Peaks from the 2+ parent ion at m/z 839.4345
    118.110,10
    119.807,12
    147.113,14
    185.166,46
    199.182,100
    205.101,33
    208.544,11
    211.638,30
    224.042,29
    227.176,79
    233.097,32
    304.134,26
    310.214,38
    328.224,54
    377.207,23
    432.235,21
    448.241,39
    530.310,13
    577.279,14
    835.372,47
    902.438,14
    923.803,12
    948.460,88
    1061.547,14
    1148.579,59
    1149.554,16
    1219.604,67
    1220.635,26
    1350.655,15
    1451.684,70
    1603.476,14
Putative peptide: LLTMASLIEEEATEK [firm, 99%]
Modified residues: none
Intensity explained: 77%
Bonds covered: 11 of 14
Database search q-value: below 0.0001
Residues whose order the peaks leave open: T13-E14
Fragment assignments: 147.113 (y(1)+) | 199.182 (a(2)+) | 205.101 (int(TM-CO)) | 227.176 (b(2)+) | 233.097 (int(TM)) | 304.134 (int(TMA)) | 310.214 (b(3)-H2O+) | 328.224 (b(3)+) | 377.207 (y(3)+) | 448.241 (y(4)+) | 530.310 (b(5)+) | 577.279 (y(5)+) | 835.372 (y(7)+) | 948.460 (y(8)+) | 1061.547 (y(9)+) | 1148.579 (y(10)+) | 1219.604 (y(11)+) | 1350.655 (y(12)+) | 1451.684 (y(13)+)

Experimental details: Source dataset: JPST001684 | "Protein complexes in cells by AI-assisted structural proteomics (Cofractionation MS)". Sample species: Bacillus subtilis subsp. subtilis str. 168. The sample was digested using trypsin. Run on Q Exactive.